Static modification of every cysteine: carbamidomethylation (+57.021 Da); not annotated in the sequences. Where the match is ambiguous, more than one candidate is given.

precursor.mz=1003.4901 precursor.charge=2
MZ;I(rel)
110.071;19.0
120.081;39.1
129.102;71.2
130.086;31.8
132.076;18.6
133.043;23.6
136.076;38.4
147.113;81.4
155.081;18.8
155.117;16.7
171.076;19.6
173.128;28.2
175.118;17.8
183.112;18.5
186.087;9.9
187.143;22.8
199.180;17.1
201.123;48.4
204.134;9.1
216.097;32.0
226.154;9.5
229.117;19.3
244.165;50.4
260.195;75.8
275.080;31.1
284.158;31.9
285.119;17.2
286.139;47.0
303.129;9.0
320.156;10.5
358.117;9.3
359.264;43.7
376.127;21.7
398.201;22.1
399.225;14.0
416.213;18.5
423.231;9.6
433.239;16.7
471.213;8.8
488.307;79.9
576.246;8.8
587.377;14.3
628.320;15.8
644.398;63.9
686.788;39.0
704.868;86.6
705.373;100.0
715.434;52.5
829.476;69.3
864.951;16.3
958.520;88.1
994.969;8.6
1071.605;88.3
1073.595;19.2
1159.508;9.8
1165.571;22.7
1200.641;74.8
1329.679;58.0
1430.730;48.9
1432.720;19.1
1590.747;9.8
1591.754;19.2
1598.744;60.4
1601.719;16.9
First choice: ISTNCTEELENAGVEVLK - 0.99
Modified residues: only the fixed ones; Monoisotopic mass: 2004.9674 Da; Precursor mass error: -0.9 ppm; Cleavages seen: 15 of 17; Protein match: Glutathione reductase, mitochondrial (GSR, P00390); Protein positions: 274-291; Species: Homo sapiens; Neutral mass: 2004.966 Da; Order taken from the database: I1-S2, T3-N4
Fragment matches:
- 147.11: y1 +K
- 260.20: y2 +L
- 359.26: y3 +V
- 488.31: y4 +E
- 587.38: y5 +V
- 644.40: y6 +G
- 715.43: y7 +A
- 829.48: y8 +N
- 958.52: y9 +E
- 1071.61: y10 +L
- 1200.64: y11 +E
- 1329.68: y12 +E
- 1430.73: y13 +T
- 1590.75: y14 +C
- 201.12: b2 +IS
- 416.21: b4 +TN
- 576.25: b5 +C
- 129.10: y1-H2O
- 130.09: y1-NH3
- 183.11: b2-H2O
- 284.16: b3-H2O
- 398.20: b4-H2O
- 1159.51: b10-H2O
- 173.13: a2
- 994.97: precursor-NH3^2
- 186.09: int. NA
- 216.10: int. TN
- 229.12: int. VE
- 275.08: int. NC
- 285.12: int. STN-H2O
- 286.14: int. GVE
- 303.13: int. STN
- 358.12: int. TNC-H2O
- 376.13: int. TNC
- 133.04: imm C(cam)

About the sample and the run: Species: Homo sapiens. Sample details: run type: fraction series; strain: HCCLM3; material: cells; health: hepatocellular carcinoma; method: Q Exactive, data-dependent LC-MS/MS. Fragmentation mode: HCD.